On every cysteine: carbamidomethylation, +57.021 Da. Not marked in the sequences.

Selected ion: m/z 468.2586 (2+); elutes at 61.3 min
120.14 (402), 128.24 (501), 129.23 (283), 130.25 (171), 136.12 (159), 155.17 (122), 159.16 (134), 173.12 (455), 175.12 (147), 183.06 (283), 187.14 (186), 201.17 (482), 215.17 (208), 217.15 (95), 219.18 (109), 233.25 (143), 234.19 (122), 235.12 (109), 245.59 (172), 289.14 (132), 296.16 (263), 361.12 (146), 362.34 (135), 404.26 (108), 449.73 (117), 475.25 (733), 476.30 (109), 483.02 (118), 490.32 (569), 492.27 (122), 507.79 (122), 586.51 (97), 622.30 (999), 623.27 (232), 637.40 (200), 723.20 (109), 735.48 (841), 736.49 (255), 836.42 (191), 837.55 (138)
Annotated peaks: y1 (175.12), y2 (289.14), y3 (475.25), y4 (622.30), y5 (735.48), y6 (836.42), b2 (201.17), b2-H2O (183.06), b3-H2O (296.16), a2 (173.12), imm F (120.14), imm W (159.16), y3 13C (476.30), y4 13C (623.27), y5 13C (736.49)
Match: VTLFWNR
Probability correct: 0.99
Mods: none
Calculated mass: 934.5025 Da
Explained intensity: 56%
Backbone bonds with an ion: 6 of 6
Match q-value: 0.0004
Measured neutral mass: 934.503 Da
Residues whose order the peaks leave open: none

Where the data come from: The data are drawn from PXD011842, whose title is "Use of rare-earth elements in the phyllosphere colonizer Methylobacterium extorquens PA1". Sample species: Methylorubrum extorquens PA1. Sample conditions: strain: PA1; material: bacterial cells. Digested with trypsin. Which instrument and fragmentation? Orbitrap Fusion and HCD. Fragment masses are of low resolution, good to about 0.5 m/z.